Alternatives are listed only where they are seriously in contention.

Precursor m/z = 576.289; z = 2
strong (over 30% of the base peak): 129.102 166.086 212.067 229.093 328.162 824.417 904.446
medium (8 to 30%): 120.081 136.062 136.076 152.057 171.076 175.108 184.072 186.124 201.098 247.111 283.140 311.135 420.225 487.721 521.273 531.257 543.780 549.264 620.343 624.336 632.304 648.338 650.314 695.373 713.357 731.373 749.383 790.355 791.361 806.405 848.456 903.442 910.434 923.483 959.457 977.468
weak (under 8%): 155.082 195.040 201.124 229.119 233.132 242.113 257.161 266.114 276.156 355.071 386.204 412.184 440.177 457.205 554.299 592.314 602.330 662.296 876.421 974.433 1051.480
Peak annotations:
mz,ion
175.108,y2 +VG
276.156,y3 +T
624.336,y6 +GKY
695.373,y7 +A
824.417,y8 +E
923.483,y9 +V
229.093,b2 +NN
328.162,b3 +V
457.205,b4 +E
713.357,b7 +AGK
876.421,b8 +Y
977.468,b9 +T
806.405,y8-H2O
212.067,b2-NH3
311.135,b3-NH3
440.177,b4-NH3
959.457,b9-H2O
201.098,a2
186.124,internal GK
201.124,internal TV
229.119,internal VE
257.161,internal AGK
386.204,internal EAGK
420.225,internal AGKY
136.076,immonium Y
Assignment: NNVEAGKYTVG - 99%
Molecular formula: C49H78N14O18; Theoretical neutral mass: 1150.5619 Da; Intensity explained: 48%; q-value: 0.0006; Protein: Hydroxymethylglutaryl-CoA synthase, mitochondrial (HMGCS2, P54868); Protein positions: 77-87; Organism: Homo sapiens; Order not fixed by the main ion series: G6-K7, V10-G11

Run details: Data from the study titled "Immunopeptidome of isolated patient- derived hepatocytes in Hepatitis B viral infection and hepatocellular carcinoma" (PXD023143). Sample origin: Homo sapiens. No protease digestion was performed before the peptides were measured. Spectra from Orbitrap Fusion Lumos, fragmentation method HCD.